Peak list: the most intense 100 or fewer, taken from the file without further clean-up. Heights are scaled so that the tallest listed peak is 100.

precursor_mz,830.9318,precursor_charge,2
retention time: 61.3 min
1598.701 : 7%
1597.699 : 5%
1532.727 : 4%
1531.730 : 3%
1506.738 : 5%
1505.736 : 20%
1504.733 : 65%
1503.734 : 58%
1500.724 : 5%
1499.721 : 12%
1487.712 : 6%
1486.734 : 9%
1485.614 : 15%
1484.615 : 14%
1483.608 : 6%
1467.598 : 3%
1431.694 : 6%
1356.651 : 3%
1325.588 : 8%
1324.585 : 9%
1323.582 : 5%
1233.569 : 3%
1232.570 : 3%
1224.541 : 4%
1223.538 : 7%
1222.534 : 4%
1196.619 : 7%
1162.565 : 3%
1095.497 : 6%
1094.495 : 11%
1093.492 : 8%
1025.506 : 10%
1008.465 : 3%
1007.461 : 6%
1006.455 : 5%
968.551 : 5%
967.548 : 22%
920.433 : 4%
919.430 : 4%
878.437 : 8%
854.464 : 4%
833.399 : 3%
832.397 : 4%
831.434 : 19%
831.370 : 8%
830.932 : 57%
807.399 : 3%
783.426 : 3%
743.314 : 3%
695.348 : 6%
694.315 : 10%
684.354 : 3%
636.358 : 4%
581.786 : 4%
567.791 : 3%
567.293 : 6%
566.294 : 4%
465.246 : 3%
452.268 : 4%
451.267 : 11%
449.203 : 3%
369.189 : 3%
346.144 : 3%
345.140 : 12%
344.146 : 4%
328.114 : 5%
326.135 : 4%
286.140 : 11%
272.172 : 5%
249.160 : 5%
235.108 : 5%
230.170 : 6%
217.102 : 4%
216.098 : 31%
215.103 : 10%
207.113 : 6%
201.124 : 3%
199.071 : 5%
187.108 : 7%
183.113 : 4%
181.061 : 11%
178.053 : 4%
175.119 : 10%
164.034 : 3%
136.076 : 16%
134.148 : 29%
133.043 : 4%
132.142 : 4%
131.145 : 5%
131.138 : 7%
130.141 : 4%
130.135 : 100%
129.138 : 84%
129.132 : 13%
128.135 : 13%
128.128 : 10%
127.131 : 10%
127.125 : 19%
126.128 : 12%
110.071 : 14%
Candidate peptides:
1) [+304.2071]-C[+57.0215]GGDIAFHLNPR, probability 99%
Calculated mass: 1659.8476 Da | Share of listed intensity explained: 50% | Bond coverage: 8 of 11 | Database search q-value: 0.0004 | Source protein: Galectin-9 (Lgals9, O08573) | Position in protein: 258-269 | Protein's organism: Mus musculus | Measured neutral mass: 1659.849 Da
Assigned peaks: immonium H 110.071 | reporter ion 126.128 | reporter ion 127.125 | reporter ion 127.131 | reporter ion 128.128 | reporter ion 128.135 | reporter ion 129.132 | reporter ion 129.138 | reporter ion 130.135 | reporter ion 130.141 | reporter ion 131.138 | reporter ion 131.145 | reporter ion 132.142 | immonium C(cam) 133.043 | reporter ion 134.148 | y1 175.119 | y2 272.172 | int GDI 286.140 | y3-NH3 369.189 | b1 465.246 | b8++ 581.786 | y5 636.358 | b4 694.315 | b10++ 695.348 | y6 783.426 | b5 807.399 | prec++ 830.932 | prec++ iso1 831.434 | y7 854.464 | b6 878.437 | y8 967.548 | y8 iso1 968.551 | b7 1025.506 | b8 1162.565 | y11 1196.619 | b11 1486.734

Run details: Organisms in this study: Acyrthosiphon pisum and Mus musculus. Recorded for this sample: material: tissue membrane protein fraction (pooled TMT mix of six tissues); tmt channels: kidney, heart, brain, liver, brown adipose tissue, white adipose tissue (2 replicates each), tissue mixture; extract: SDC-ACE enriched de-palmitoylated peptides; method: TMTpro labelling, high pH RP fractionation, Orbitrap Exploris 480, HCD; fraction: high pH fraction 04. Protease: trypsin. Fragmentation: HCD.